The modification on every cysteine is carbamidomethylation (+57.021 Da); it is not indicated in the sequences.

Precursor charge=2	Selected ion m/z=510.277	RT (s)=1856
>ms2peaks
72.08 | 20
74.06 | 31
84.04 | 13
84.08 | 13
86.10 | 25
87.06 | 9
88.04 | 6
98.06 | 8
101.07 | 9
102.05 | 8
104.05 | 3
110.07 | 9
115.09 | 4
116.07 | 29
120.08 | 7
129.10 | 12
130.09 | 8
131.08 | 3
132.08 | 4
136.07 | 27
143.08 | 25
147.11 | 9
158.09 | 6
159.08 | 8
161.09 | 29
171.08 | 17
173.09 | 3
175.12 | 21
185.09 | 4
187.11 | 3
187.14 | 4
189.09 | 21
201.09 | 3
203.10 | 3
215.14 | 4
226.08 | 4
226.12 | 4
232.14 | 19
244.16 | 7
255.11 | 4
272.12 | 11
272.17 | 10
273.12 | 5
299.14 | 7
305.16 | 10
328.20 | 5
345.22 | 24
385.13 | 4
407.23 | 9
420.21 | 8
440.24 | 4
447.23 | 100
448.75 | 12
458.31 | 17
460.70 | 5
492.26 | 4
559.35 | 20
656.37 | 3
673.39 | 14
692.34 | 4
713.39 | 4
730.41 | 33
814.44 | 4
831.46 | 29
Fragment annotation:
y1 +R 175.12
y2 +G 232.14
y3 +L 345.22
y4 +I 458.31
y5 +T 559.35
y6 +N 673.39
y7 +G 730.41
y8 +T 831.46
b2 +ST 189.09
y1-NH3 158.09
y3-NH3 328.20
y6-NH3 656.37
y7-NH3 713.39
y8-NH3 814.44
y8-H2O²⁺ 407.23
b2-H2O 171.08
b3-H2O 272.12
a2 161.09
internal TGN-H2O 255.11
internal TGN 273.12
imm(T) 74.06
imm(L/I) 86.10
imm(N) 87.06
Ranking: {"STTGNTILGR": "99%"}
Share of listed intensity explained: 45%
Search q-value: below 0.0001
Source protein: GTPase IMAP family member 7-like (LOC115591705, A0A671V9X4)
Measured neutral mass: 1018.539 Da

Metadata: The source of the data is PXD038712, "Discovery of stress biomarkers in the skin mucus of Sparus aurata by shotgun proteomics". This sample is of Sparus aurata origin. The sample: material: skin mucus; treatment: hypoxia. Enzyme: trypsin. Acquired on Q Exactive.